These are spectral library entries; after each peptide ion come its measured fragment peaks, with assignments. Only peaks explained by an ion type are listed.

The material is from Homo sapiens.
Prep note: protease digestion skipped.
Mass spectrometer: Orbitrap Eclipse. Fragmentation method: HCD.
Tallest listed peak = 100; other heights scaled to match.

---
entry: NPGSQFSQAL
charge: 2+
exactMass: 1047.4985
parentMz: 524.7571
mz: [101.071, 120.081, 203.139, 212.103, 313.187, 356.157, 370.172, 466.205, 467.190, 484.216, 517.241, 603.290, 614.258, 631.284, 700.304, 718.319, 828.365, 829.353, 846.373, 900.389]
y: [45, 100, 77, 21, 18, 13, 19, 26, 15, 67, 15, 14, 29, 70, 50, 25, 19, 18, 28, 12]
ion: ["imm. Q", "imm. F", "y2", "b2", "y3-H2O", "b4", "int(PGSQ)", "b5-H2O", "b5-NH3", "b5", "int(PGSQF)", "a6", "b6-NH3", "b6", "b7-H2O", "b7", "b8-H2O", "b8-NH3", "b8", "b9-NH3"]
Probability correct: 0.98

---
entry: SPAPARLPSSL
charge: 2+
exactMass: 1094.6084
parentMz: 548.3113
mz: [132.102, 141.102, 157.097, 169.097, 201.123, 219.134, 228.134, 238.118, 240.134, 256.129, 347.206, 403.219, 420.751, 438.283, 504.797, 539.307, 672.403, 693.404, 743.440, 840.494, 849.495, 877.489, 911.532, 946.512, 964.521]
y: [18, 10, 38, 9, 12, 31, 7, 10, 5, 24, 4, 7, 26, 6, 8, 8, 4, 6, 11, 100, 22, 22, 37, 4, 5]
ion: ["y1", "int(PA-CO)", "a2", "int(PA)", "y2-H2O", "y2", "a3", "b3-H2O", "int(APA)", "b3", "b7^2", "y4", "y8^2", "int(PARL)", "y10^2", "precursor-H2O^2", "y6", "b7", "y7", "y8", "a9", "b9", "y9", "b10-H2O", "b10"]
Probability correct: 0.99

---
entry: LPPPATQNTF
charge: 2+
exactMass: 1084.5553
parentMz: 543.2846
mz: [120.081, 166.086, 211.144, 266.150, 267.134, 308.198, 363.167, 363.204, 464.252, 476.288, 495.258, 559.326, 577.336, 592.312, 609.301, 687.388, 705.395, 760.366, 791.443, 819.438, 857.417, 858.409, 875.427, 902.477, 920.489]
y: [100, 87, 57, 11, 35, 12, 14, 22, 11, 21, 14, 11, 11, 11, 20, 16, 39, 13, 15, 53, 61, 55, 17, 16, 21]
ion: ["imm. F", "y1", "b2", "int(PPA)", "y2", "b3", "y3-H2O", "int(PPPA)", "int(PPPAT)", "b5", "int(PPATQ)", "b6-H2O", "b6", "int(PPPATQ)", "int(PPATQN)", "b7-H2O", "b7", "y7-H2O", "a8", "b8", "y8-H2O", "y8-NH3", "y8", "b9-H2O", "b9"]
Probability correct: 0.98